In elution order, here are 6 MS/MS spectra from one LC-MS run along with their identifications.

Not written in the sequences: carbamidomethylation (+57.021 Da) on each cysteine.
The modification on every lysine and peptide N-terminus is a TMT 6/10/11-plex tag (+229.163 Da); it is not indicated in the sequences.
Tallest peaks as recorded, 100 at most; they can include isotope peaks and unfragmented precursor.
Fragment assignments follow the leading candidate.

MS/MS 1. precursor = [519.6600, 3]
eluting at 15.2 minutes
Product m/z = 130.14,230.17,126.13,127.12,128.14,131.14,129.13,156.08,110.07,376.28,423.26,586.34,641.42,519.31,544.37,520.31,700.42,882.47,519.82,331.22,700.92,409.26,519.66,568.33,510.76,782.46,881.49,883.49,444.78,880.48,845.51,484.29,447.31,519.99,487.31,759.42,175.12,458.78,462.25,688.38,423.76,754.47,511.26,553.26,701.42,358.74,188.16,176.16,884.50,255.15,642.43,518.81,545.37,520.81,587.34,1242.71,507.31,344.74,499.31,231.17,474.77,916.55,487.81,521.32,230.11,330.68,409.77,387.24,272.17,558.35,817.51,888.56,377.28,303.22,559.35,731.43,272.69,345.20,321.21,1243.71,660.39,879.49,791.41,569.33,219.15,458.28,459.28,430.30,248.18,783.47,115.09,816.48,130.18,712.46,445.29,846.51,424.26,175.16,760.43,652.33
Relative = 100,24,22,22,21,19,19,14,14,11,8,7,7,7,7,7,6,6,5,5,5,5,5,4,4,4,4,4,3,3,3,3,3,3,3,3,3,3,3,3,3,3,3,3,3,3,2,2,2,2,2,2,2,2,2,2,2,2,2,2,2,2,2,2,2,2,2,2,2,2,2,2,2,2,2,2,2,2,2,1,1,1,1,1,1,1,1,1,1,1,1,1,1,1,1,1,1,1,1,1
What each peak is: 126.13 [tag reporter], 127.12 [tag reporter], 128.14 [tag reporter], 129.13 [tag reporter], 130.14 [tag reporter], 131.14 [tag reporter], 230.17 [whole tag], 231.17 [whole tag isotope], 272.69 [y3++], 321.21 [y4++], 358.74 [b2++], 376.28 [y1], 377.28 [y1 isotope], 423.26 [b3++], 423.76 [b3++ isotope], 447.31 [y2], 458.78 [b4++], 459.28 [b4++ isotope], 507.31 [b5++], 519.66 [precursor+++], 519.99 [precursor+++ isotope], 544.37 [y3], 545.37 [y3 isotope], 641.42 [y4], 642.43 [y4 isotope], 712.46 [y5], 845.51 [b3], 846.51 [b3 isotope], 888.56 [a4], 916.55 [b4]
Match: KEEAPPAK
Posterior probability: 0.99
Close rivals: none
Monoisotopic mass: 1555.9542 Da
Error: +2.5 ppm

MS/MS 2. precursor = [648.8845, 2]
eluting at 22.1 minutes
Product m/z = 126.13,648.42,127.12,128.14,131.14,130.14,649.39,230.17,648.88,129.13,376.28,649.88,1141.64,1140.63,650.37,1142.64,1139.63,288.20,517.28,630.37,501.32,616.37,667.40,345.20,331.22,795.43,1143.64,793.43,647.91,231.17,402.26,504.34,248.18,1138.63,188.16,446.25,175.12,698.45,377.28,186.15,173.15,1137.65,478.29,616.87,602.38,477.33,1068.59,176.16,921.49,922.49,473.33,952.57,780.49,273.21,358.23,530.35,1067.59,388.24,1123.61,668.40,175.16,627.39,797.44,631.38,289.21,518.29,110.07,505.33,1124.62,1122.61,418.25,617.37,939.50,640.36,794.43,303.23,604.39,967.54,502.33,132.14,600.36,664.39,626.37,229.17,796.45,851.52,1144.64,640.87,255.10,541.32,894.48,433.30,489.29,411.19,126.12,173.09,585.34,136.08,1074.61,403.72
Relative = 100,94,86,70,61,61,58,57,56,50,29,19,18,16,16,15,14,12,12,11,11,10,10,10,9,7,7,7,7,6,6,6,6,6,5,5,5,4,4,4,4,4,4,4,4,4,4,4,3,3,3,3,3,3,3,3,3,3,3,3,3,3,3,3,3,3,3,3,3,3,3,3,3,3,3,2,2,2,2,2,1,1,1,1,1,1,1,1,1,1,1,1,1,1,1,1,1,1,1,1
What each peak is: 126.12 [tag reporter], 126.13 [tag reporter], 127.12 [tag reporter], 128.14 [tag reporter], 129.13 [tag reporter], 130.14 [tag reporter], 131.14 [tag reporter], 132.14 [tag reporter isotope], 136.08 [immonium Y], 230.17 [whole tag], 231.17 [whole tag isotope], 345.20 [b1], 376.28 [y1], 377.28 [y1 isotope], 418.25 [a2], 446.25 [b2], 489.29 [a3], 504.34 [y2], 517.28 [b3], 518.29 [b3 isotope], 602.38 [a4], 630.37 [b4], 640.36 [precursor-NH3++], 640.87 [precursor-NH3++ isotope], 648.88 [precursor++], 649.39 [y3-H2O], 667.40 [y3], 668.40 [y3 isotope], 780.49 [y4], 793.43 [b5], 794.43 [b5 isotope], 851.52 [y5], 921.49 [b6], 922.49 [b6 isotope], 952.57 [y6]
Match: DTAIYQK
Posterior probability: 0.99
Close rivals: none
Monoisotopic mass: 1295.7491 Da
Error: +4.1 ppm

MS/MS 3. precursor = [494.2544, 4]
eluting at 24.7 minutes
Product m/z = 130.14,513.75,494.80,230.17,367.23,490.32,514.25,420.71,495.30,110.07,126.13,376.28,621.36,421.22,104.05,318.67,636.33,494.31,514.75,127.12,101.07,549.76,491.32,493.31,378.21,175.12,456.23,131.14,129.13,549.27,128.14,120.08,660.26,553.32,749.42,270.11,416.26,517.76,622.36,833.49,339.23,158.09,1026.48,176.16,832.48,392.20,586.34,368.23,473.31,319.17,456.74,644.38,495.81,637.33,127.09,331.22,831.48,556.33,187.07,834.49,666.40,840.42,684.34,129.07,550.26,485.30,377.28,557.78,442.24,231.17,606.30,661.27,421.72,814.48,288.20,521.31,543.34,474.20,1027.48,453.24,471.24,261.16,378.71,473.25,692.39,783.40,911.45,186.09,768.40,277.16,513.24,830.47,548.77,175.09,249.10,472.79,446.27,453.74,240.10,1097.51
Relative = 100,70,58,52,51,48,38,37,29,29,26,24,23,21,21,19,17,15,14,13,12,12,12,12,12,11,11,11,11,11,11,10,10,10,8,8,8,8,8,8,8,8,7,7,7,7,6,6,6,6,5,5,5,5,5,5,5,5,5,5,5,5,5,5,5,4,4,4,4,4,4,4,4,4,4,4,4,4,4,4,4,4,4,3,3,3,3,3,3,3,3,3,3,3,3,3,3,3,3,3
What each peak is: 101.07 [immonium Q], 104.05 [immonium M], 110.07 [immonium H], 120.08 [immonium F], 126.13 [tag reporter], 127.12 [tag reporter], 128.14 [tag reporter], 129.07 [internal GA], 129.13 [tag reporter], 130.14 [tag reporter], 131.14 [tag reporter], 158.09 [internal QG-CO], 186.09 [internal QG], 187.07 [internal AD], 230.17 [whole tag], 231.17 [whole tag isotope], 261.16 [b3++], 270.11 [internal PGD], 318.67 [b4++], 319.17 [b4++ isotope], 339.23 [a1], 367.23 [b1], 368.23 [b1 isotope], 376.28 [y1], 377.28 [y1 isotope], 392.20 [b5++], 420.71 [b6++], 421.22 [b6++ isotope], 421.72 [b6++ 2nd isotope], 446.27 [b2-H2O], 456.23 [b7++], 456.74 [b7++ isotope], 474.20 [internal PGDFG], 490.32 [y2], 491.32 [y2 isotope], 513.75 [b8++], 514.25 [b8++ isotope], 514.75 [b8++ 2nd isotope], 521.31 [b3], 549.27 [b9++], 621.36 [y3], 622.36 [y3 isotope], 636.33 [b4], 637.33 [b4 isotope], 692.39 [y4], 749.42 [y5], 783.40 [b5], 840.42 [b6], 911.45 [b7], 1026.48 [b8], 1027.48 [b8 isotope], 1097.51 [b9]
Match: HPGDFGADAQGAMNK
Posterior probability: 0.99
Close rivals: none
Monoisotopic mass: 1972.9831 Da
Error: +2.7 ppm

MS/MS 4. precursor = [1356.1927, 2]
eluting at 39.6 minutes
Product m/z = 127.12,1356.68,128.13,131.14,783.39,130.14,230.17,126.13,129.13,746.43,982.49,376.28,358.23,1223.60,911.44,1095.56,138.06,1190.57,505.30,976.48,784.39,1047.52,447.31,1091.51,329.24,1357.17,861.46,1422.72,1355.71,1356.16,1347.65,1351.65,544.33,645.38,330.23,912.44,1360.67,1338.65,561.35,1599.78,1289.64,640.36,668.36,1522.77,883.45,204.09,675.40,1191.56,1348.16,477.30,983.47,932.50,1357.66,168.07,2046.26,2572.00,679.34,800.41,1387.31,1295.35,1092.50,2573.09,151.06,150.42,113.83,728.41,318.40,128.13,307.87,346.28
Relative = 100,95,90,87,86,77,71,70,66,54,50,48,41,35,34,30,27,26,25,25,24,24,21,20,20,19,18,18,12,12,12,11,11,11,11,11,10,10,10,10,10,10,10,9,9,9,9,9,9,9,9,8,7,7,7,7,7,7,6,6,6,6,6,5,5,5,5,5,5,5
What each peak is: 126.13 [tag reporter], 127.12 [tag reporter], 128.13 [tag reporter], 128.13 [tag reporter], 129.13 [tag reporter], 130.14 [tag reporter], 131.14 [tag reporter], 230.17 [whole tag], 330.23 [a1], 358.23 [b1], 376.28 [y1], 447.31 [y2], 477.30 [a2], 505.30 [b2], 544.33 [y3-NH3], 561.35 [y3], 640.36 [a3], 668.36 [b3], 675.40 [y4], 746.43 [y5], 783.39 [b4], 784.39 [b4 isotope], 861.46 [y6], 883.45 [a5], 911.44 [b5], 912.44 [b5 isotope], 976.48 [y7], 982.49 [b6], 1091.51 [y8], 1095.56 [b7], 1190.57 [y9], 1223.60 [b8], 1289.64 [y10], 1347.65 [precursor-NH3++], 1348.16 [precursor-NH3++ isotope], 1351.65 [b9], 1360.67 [y11], 1422.72 [b10], 1599.78 [y13-NH3]
Match: QFYDQALQQAVVDDDANNAK
Posterior probability: 0.99
Close rivals: none
Monoisotopic mass: 2710.3604 Da
Error: +3.8 ppm

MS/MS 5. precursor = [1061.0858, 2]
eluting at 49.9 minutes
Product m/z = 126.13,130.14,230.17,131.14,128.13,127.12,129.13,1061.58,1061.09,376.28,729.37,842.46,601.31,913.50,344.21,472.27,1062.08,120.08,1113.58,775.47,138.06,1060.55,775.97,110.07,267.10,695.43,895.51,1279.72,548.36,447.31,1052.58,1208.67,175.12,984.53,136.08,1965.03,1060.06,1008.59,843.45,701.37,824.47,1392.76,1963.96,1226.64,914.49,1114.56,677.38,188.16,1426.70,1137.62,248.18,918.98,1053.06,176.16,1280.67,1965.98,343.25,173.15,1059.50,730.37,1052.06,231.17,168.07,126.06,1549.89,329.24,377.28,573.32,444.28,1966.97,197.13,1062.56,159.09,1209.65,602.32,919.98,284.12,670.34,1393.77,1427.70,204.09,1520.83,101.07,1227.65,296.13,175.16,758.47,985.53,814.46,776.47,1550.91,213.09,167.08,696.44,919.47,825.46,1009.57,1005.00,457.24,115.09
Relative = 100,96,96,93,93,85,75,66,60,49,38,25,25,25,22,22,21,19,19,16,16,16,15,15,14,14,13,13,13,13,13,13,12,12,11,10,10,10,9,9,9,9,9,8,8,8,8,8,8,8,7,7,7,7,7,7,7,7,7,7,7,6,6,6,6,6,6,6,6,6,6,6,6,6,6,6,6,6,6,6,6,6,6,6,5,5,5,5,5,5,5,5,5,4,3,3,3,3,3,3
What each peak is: 101.07 [immonium Q], 120.08 [immonium F], 126.13 [tag reporter], 127.12 [tag reporter], 128.13 [tag reporter], 129.13 [tag reporter], 130.14 [tag reporter], 131.14 [tag reporter], 230.17 [whole tag], 231.17 [whole tag isotope], 344.21 [b1], 376.28 [y1], 377.28 [y1 isotope], 444.28 [a2], 447.31 [y2], 472.27 [b2], 548.36 [y3], 573.32 [a3], 601.31 [b3], 602.32 [b3 isotope], 695.43 [y4], 729.37 [b4], 730.37 [b4 isotope], 814.46 [a5], 824.47 [y5], 825.46 [y13++], 842.46 [b5], 895.51 [y6], 913.50 [b6], 984.53 [b7], 985.53 [b7 isotope], 1008.59 [y7], 1052.06 [precursor-H2O++], 1052.58 [precursor-NH3++], 1061.09 [precursor++], 1061.58 [precursor++ isotope], 1062.08 [precursor++ 2nd isotope], 1113.58 [b8], 1137.62 [y8], 1208.67 [y9], 1209.65 [b9-NH3], 1279.72 [y10], 1280.67 [b10-NH3], 1520.83 [y12]
Match: NQEQLAAELAEFTAK
Posterior probability: 0.99
Close rivals: none
Monoisotopic mass: 2120.1519 Da
Error: +2.4 ppm

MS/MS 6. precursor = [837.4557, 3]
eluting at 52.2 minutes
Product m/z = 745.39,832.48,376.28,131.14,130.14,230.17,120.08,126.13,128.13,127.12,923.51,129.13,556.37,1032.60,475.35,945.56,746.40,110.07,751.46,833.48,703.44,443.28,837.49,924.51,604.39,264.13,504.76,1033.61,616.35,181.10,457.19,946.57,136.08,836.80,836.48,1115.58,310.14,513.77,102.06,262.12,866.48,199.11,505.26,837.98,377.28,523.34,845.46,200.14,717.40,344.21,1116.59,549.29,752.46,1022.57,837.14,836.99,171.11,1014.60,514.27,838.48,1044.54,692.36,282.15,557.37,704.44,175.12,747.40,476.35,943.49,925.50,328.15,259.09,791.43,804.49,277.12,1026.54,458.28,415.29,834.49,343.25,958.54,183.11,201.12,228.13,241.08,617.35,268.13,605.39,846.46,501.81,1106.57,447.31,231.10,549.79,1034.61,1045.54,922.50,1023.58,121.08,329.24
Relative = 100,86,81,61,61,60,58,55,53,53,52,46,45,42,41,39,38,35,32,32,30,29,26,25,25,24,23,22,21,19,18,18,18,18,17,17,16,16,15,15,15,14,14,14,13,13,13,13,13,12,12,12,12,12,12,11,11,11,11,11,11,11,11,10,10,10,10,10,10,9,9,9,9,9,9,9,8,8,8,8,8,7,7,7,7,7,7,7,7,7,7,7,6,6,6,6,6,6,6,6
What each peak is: 102.06 [immonium E], 120.08 [immonium F], 121.08 [immonium F isotope], 126.13 [tag reporter], 127.12 [tag reporter], 128.13 [tag reporter], 129.13 [tag reporter], 130.14 [tag reporter], 131.14 [tag reporter], 171.11 [internal PT-CO], 181.10 [internal PT-H2O], 183.11 [internal IS-H2O], 199.11 [internal PT], 201.12 [internal IS], 230.17 [whole tag], 231.10 [internal TE], 241.08 [internal EE-H2O], 259.09 [internal EE], 277.12 [internal FE], 310.14 [internal PTE-H2O], 328.15 [internal PTE], 344.21 [b1], 376.28 [y1], 377.28 [y1 isotope], 415.29 [a2], 443.28 [b2], 457.19 [internal PTEE], 475.35 [y2], 476.35 [y2 isotope], 556.37 [b3], 557.37 [b3 isotope], 604.39 [y3], 605.39 [y3 isotope], 703.44 [b4], 704.44 [b4 isotope], 751.46 [y4], 752.46 [y4 isotope], 804.49 [a5], 832.48 [b5], 833.48 [b5 isotope], 834.49 [b5 2nd isotope], 866.48 [y5], 923.51 [y6], 924.51 [y6 isotope], 945.56 [b6], 946.57 [b6 isotope], 1022.57 [y7], 1023.58 [y7 isotope], 1032.60 [b7], 1033.61 [b7 isotope], 1034.61 [b7 2nd isotope]
Match: NVIFEISPTEEVGDFEVK
Posterior probability: 0.99
Close rivals: none
Monoisotopic mass: 2509.3358 Da
Error: +3.8 ppm

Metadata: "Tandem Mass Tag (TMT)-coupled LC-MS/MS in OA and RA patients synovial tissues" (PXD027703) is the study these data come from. The specimen is from Homo sapiens. Sample conditions: run type: fraction series; material: synovial tissue; mixed groups: rheumatoid arthritis pools and osteoarthritis pools; extract: high pH reversed-phase peptide fraction. The peptides result from digestion with trypsin. Recorded with HCD fragmentation (instrument: Q Exactive).